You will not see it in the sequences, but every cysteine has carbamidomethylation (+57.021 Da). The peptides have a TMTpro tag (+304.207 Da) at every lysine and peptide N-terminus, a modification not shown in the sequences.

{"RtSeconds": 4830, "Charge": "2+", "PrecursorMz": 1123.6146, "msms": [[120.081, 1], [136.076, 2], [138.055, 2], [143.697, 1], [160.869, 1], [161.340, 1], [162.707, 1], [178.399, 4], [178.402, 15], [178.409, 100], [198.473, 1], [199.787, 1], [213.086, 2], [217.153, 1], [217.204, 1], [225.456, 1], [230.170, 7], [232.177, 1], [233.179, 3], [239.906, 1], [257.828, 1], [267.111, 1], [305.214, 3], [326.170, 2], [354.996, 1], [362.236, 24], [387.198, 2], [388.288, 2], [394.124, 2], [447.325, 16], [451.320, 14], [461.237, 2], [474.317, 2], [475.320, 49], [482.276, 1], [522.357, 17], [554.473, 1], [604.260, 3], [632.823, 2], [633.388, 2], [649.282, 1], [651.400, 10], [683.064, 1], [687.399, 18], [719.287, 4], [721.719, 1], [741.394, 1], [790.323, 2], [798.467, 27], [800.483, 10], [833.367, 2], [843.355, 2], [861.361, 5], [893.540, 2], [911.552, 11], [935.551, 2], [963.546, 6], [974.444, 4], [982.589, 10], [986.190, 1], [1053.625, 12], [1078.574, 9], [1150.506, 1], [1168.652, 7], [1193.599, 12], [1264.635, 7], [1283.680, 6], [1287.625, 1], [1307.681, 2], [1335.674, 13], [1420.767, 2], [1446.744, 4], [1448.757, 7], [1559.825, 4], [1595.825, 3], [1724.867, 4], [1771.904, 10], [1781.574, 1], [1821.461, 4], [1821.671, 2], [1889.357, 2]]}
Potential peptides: {"GIPDLYDDAAIFEAK": "99%"}
Explained intensity: 64%
Bond coverage: 13 of 14
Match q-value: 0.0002
From protein: Squalene monooxygenase (SQLE, Q14534)
Protein positions: 437-451
Neutral mass: 2245.215 Da
Stretches of unproven order: P3-D4
What each peak is:
451.320  y1
522.357  y2
651.400  y3
798.467  y4
911.552  y5
982.589  y6
1053.625  y7
1168.652  y8
1283.680  y9
1446.744  y10
1559.825  y11
1771.904  y13
362.236  b1
475.320  b2
687.399  b4
800.483  b5
963.546  b6
1078.574  b7
1193.599  b8
1264.635  b9
1335.674  b10
1448.757  b11
1595.825  b12
1724.867  b13
633.388  y3-18
893.540  y5-18
447.325  a2
935.551  a6
1307.681  a10
1420.767  a11
213.086  PD internal
326.170  IPD internal
394.124  YDD internal
461.237  AIFE internal
604.260  PDLYD internal
719.287  PDLYDD internal
120.081  imm(F)
136.076  imm(Y)
305.214  intact tag

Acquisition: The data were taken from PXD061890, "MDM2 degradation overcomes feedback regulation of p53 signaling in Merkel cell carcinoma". Organism of origin: Homo sapiens. Protease: trypsin. Which instrument and fragmentation? Orbitrap Fusion Lumos and HCD.